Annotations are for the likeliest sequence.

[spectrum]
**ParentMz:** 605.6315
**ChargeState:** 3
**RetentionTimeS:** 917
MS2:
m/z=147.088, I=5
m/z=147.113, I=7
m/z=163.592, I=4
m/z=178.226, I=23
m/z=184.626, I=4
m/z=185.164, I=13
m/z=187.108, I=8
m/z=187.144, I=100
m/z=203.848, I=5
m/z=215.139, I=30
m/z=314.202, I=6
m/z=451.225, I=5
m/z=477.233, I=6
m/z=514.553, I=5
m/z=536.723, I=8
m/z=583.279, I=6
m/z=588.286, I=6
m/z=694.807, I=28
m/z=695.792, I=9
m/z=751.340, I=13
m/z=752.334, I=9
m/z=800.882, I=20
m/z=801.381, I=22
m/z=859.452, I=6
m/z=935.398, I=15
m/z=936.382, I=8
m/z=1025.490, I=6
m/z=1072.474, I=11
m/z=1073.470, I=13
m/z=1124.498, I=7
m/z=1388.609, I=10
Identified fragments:
y1: 147.11
internal-VS: 187.11
a2: 187.14
b2: 215.14
b3: 314.20
y4: 477.23
y9^2: 536.72
y12^2: 694.81
y13^2: 751.34
y14^2: 800.88
y14^2 iso1: 801.38
y8: 935.40
y9: 1072.47
y9 iso1: 1073.47
y12: 1388.61
Call: TIVISTQHDDEVSNEK (90%)
PTMs: none
Calculated mass: 1813.8694 Da
Matched intensity: 71%
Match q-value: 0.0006
Observed mass: 1813.873 Da
Specificity: one end was not made by the enzyme

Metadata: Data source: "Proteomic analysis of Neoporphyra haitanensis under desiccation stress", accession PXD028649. Sample from Pyropia haitanensis. Freeze-dried thalli lysed in SDT buffer, acetone-precipitated, trypsin-digested, desalted; peptides fractionated and analysed by nano-LC (Easy-nLC 1200, PepMap C18) MS/MS on an Orbitrap Fusion Lumos; label-free quantification. Peptides were generated by digestion with trypsin. Spectra were recorded on Orbitrap Fusion Lumos using HCD fragmentation.